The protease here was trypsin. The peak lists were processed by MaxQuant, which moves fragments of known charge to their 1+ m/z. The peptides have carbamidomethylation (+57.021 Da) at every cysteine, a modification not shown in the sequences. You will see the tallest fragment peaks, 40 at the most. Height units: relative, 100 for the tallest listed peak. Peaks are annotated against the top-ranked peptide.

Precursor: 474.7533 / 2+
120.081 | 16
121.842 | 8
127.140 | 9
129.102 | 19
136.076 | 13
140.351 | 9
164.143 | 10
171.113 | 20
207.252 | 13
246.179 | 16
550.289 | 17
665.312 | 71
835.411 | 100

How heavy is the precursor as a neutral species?
Multiplying (m/z − 1.00728) by 2 gives a neutral mass of 947.492 Da.

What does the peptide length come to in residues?
9 amino acid residues.

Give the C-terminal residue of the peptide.
That is lysine (K).

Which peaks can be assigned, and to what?
129.102 -> y1-H2O, 171.113 -> b2, 550.289 -> y5, 665.312 -> y6, 835.411 -> y8

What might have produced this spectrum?
LGLDTSSQK
Reliability: 99%

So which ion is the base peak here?
The identity of the m/z 835.411 peak is y8: the last 8 residues (GLDTSSQK), charge 1+.

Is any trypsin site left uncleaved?
No missed cleavages.

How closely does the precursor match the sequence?
Referenced to the computed m/z of 474.7535, the error is -0.3 ppm.

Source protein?
Carbohydrate sulfotransferase (LOC113504485, A0A7E5WR10, Trichoplusia ni), residues 118 to 126.